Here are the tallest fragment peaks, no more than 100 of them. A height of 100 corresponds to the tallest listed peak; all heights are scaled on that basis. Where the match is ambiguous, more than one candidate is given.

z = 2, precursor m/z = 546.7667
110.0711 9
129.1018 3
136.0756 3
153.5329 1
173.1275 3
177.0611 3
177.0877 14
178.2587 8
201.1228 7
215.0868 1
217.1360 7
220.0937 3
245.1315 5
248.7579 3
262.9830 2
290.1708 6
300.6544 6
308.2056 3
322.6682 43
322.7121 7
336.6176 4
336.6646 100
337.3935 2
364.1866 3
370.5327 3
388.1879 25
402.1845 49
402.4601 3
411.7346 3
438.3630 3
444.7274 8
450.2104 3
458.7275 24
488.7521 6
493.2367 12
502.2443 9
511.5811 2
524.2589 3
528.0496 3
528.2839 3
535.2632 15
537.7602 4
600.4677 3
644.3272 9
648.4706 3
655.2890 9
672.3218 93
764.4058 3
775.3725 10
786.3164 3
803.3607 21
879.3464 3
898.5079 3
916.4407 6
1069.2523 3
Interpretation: TRNYHMLSA, 0.55 / TRYNHMLSA, 0.20
The peaks leave doubt about the order of one residue pair.
Precursor neutral mass: 1091.519 Da
Fragment matches, assuming the first: {"177.0877": "y2", "290.1708": "y3", "535.2632": "b4", "672.3218": "b5", "336.6646": "b5++", "803.3607": "b6", "402.1845": "b6++", "916.4407": "b7", "458.7275": "b7++", "502.2443": "b8++", "655.2890": "b5-NH3", "450.2104": "b7-NH3++", "493.2367": "b8-H2O++", "644.3272": "a5", "775.3725": "a6", "537.7602": "p-H2O++", "173.1275": "internal LS-CO", "201.1228": "internal LS", "217.1360": "internal ML-CO", "245.1315": "internal ML", "110.0711": "Imm-H", "136.0756": "Imm-Y"}

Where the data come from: Species: Homo sapiens. The sample: clinical group: acute myeloid leukemia; extract: HLA-bound peptides (immunoprecipitation). The peptides were not produced by a protease digestion step. For these spectra the fragmentation method was HCD.